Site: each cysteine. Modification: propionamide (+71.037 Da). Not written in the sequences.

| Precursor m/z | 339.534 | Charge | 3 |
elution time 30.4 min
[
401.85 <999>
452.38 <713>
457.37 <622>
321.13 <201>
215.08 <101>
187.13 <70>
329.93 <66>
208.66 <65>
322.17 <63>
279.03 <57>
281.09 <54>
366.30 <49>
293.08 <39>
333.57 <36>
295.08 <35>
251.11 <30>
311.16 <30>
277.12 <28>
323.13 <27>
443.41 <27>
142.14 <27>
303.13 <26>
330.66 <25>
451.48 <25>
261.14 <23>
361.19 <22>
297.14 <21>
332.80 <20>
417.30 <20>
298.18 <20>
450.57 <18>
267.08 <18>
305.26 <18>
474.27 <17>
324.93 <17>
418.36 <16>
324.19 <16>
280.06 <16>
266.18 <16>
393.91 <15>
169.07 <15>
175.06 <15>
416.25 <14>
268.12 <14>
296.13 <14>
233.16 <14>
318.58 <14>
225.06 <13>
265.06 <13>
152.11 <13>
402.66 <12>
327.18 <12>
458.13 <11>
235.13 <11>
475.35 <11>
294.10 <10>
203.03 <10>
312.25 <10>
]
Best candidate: LTAWELKR
Reliability: near certain
PTMs: none | Share of listed intensity explained: 50% | Cleavages seen: 4 of 7 | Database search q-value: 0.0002 | Stretches of unproven order: W4-L6, K7-R8
Assigned peaks:
187.13 → a2
215.08 → b2
303.13 → y2
366.30 → y5 2+
401.85 → y6 2+
452.38 → y7 2+

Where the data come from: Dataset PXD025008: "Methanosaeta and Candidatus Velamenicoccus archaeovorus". The sample: run type: fraction series; organism: Methanosaeta and Candidatus Velamenicoccus archaeovorus (enrichment culture); material: cells; medium: methanogenic medium with limonene as carbon source; extract: 10 000 S pellet (10kS cells); fraction: gel slice 02. Proteins were subjected to digestion with trypsin. Note that the data were acquired on LTQ Orbitrap Velos with CID fragmentation. Fragments were measured at unit resolution, so match them within 0.5 m/z.